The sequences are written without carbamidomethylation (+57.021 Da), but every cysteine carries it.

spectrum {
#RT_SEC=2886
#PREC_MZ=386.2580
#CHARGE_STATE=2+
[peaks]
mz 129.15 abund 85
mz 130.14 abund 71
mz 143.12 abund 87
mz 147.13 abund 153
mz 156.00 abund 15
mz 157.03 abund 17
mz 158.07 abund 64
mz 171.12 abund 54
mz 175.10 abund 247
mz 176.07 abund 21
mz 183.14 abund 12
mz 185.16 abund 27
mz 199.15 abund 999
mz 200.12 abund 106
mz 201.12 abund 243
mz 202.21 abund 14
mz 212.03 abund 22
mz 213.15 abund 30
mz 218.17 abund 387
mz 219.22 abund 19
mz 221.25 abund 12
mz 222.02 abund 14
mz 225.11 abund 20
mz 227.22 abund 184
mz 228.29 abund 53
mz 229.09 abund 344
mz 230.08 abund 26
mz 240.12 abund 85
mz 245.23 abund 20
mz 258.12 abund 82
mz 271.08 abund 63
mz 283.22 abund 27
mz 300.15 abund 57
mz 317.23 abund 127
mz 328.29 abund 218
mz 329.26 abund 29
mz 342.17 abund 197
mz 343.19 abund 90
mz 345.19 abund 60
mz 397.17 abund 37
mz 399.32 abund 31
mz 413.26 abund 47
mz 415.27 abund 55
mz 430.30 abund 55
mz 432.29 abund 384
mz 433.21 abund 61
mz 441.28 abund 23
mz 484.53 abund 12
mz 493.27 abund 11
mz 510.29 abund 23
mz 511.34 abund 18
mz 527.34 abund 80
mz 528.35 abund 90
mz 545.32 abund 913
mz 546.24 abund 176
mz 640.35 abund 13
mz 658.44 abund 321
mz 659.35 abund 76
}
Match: LLLSGIR (confident)
PTMs: none
Calculated monoisotopic mass: 770.5014 Da
Neutral mass: 770.501 Da
Residues whose order the peaks leave open: G5-I6
Identified fragments:
* 158.07 = y1-NH3
* 175.10 = y1
* 199.15 = a2
* 227.22 = b2
* 328.29 = y3-NH3
* 345.19 = y3
* 399.32 = a4
* 415.27 = y4-NH3
* 432.29 = y4
* 433.21 = y4 13C
* 527.34 = y5-H2O
* 528.35 = y5-NH3
* 545.32 = y5
* 546.24 = y5 13C
* 658.44 = y6
* 659.35 = y6 13C

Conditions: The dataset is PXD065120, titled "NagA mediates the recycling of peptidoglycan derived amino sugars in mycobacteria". The sample analysed here came from Mycolicibacterium smegmatis. The enzyme used for digestion was trypsin. Mass spectrometer used: Orbitrap Fusion. MS2 resolution: low (0.5 m/z tolerance).